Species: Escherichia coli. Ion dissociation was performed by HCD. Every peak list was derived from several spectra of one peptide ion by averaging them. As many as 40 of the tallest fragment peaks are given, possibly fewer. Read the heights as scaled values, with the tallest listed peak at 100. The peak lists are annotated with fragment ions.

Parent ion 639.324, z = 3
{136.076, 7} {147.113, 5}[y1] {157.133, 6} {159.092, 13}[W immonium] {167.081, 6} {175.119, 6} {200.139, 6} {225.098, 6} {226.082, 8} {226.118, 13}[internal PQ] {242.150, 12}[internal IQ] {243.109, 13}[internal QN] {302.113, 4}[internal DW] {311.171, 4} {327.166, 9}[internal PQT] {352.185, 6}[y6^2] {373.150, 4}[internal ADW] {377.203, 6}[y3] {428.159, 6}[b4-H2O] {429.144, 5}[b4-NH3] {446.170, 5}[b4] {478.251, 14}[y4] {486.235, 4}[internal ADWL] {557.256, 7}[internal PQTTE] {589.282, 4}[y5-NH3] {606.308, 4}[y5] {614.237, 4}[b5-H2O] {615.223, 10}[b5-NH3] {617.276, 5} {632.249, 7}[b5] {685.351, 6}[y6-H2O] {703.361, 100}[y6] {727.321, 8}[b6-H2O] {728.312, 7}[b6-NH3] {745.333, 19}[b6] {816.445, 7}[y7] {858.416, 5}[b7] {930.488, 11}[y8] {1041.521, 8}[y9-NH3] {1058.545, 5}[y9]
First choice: QMADWLIQNIPQTTEK
Conf.: firm, 99%
Molecular formula: C84H134N22O27S
Calculated mass: 1914.9509 Da
Matched intensity: 86%
From protein: Protein YciE (yciE, P21363)
Residues: 139-154
Species: Escherichia coli